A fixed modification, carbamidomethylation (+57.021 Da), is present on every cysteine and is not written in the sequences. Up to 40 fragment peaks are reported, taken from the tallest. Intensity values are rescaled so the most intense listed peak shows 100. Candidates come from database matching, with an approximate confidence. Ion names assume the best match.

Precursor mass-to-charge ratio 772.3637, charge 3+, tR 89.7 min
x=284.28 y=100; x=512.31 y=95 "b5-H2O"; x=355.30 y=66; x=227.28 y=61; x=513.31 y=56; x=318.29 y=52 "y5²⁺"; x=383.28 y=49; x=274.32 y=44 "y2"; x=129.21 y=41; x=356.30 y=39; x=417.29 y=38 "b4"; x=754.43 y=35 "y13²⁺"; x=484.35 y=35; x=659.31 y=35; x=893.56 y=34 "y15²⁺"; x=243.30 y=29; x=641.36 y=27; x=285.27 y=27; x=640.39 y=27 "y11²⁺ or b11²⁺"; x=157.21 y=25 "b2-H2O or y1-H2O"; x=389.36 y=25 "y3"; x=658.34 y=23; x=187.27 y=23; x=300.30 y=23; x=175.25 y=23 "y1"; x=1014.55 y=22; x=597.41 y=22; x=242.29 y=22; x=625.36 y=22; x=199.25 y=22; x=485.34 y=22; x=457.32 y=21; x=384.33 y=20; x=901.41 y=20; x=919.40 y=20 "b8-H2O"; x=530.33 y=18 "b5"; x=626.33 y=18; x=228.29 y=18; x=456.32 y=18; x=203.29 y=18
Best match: SSQNIYDEVKDTANDVFDVR
Assignment confidence: strong
Modifications: none | Formula: C98H151N27O38 | Monoisotopic mass: 2314.0713 Da | Explained intensity: 33% | Bonds covered: 7 of 19 | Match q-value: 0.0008 | Precursor neutral mass: 2314.069 Da | Residues the ladder does not order: S1-N4, Y6-D7, E8-D15, V16-F17

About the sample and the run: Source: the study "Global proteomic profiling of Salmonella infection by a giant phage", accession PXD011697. The biological source of the sample is Salmonella phage SPN3US. The sample: material: cells; medium: M9CA medium with glucose. Protease: trypsin. MS instrument: Orbitrap Fusion Lumos. MS2 resolution: low (0.5 m/z tolerance).